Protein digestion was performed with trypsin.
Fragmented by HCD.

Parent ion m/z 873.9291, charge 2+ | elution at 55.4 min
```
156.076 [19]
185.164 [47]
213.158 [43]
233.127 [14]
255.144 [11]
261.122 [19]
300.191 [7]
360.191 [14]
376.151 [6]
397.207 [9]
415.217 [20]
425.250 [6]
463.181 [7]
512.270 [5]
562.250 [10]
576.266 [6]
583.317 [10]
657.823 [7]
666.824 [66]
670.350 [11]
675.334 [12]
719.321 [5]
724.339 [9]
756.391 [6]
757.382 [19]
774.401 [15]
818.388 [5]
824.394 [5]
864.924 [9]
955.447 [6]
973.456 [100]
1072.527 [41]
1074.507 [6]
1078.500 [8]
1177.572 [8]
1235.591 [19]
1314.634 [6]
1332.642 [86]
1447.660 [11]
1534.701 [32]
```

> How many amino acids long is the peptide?
The peptide has 17 residues.

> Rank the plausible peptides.
VLSDPYVTDSSGTGIVH - 0.99

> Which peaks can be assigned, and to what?
973.456,y10
1332.642,y13
666.824,y13++
185.164,a2
213.158,b2
1072.527,y11
1534.701,y15
415.217,b4
1235.591,y12
156.076,y1
757.382,y8
261.122,int. PY
774.401,b7
360.191,int. PYV
233.127,int. PY-CO
675.334,b6
1447.660,y14
255.144,y2
670.350,y7
583.317,y6
397.207,b4-H2O
864.924,precursor-H2O++
724.339,y14++
657.823,y13-H2O++
463.181,int. SDPY
300.191,b3
425.250,y4
576.266,int. PYVTD
955.447,y10-H2O
756.391,b7-H2O
376.151,int. DPY
1314.634,y13-H2O
512.270,b5
824.394,y16++

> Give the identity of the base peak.
The ion y10 accounts for m/z 973.456: the last 10 residues (TDSSGTGIVH), charge 1+.

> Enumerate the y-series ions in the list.
y1, y2, y4, y6, y7, y8, y10, y11, y12, y13, y14, y15 and y16.

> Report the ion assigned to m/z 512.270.
What appears at m/z 512.270 is b5, namely the first 5 residues (VLSDP), charge 1+.